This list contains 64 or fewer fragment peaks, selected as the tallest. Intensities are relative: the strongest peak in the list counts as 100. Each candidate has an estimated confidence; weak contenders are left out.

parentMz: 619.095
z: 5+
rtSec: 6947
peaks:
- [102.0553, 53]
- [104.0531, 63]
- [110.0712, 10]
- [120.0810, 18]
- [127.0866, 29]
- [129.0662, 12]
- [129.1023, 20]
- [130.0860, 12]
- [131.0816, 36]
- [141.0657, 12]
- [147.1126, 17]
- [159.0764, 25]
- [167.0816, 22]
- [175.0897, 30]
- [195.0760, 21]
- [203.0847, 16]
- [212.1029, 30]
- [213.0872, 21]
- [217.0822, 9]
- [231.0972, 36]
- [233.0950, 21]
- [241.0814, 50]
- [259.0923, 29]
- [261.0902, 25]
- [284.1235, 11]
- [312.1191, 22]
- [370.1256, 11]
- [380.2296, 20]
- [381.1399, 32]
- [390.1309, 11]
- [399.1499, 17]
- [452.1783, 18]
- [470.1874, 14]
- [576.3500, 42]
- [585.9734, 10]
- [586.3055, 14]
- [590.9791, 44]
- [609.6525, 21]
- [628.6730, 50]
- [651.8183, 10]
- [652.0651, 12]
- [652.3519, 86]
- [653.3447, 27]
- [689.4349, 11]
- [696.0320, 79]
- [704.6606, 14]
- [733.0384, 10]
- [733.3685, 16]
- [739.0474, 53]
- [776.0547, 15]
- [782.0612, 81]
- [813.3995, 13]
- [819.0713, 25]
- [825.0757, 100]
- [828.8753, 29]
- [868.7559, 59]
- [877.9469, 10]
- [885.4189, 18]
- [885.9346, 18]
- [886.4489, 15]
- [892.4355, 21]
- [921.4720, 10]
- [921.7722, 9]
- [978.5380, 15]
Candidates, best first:
* EEASAMEEEMALAEEQLRARRQEQEK | fairly confident, 90%
Modified residues: none | Molecular formula: C124H207N39O49S2 | Bonds covered: 11 of 25 | Observed mass: 3090.439 Da | Order taken from the database: A3-S4, A13-E25
Peak identities: [(147.1126, "y1"), (590.9791, "y14+++"), (628.6730, "y15+++"), (652.3519, "y16+++"), (696.0320, "y17+++"), (739.0474, "y18+++"), (782.0612, "y19+++"), (825.0757, "y20+++"), (868.7559, "y21+++"), (892.4355, "y22+++"), (259.0923, "b2"), (129.1023, "y1-H2O"), (130.0860, "y1-NH3"), (241.0814, "b2-H2O"), (312.1191, "b3-H2O"), (399.1499, "b4-H2O"), (470.1874, "b5-H2O"), (102.0553, "a1"), (231.0972, "a2"), (131.0816, "internal AS-CO"), (141.0657, "internal AS-H2O"), (159.0764, "internal AS"), (175.0897, "internal AM-CO"), (203.0847, "internal AM"), (233.0950, "internal ME-CO"), (261.0902, "internal ME"), (390.1309, "internal MEE"), (104.0531, "imm M")]

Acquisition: Sample organism: Homo sapiens. Conditions of this sample: method: Q Exactive, LC-MS/MS. Enzyme: trypsin. Fragmentation | HCD.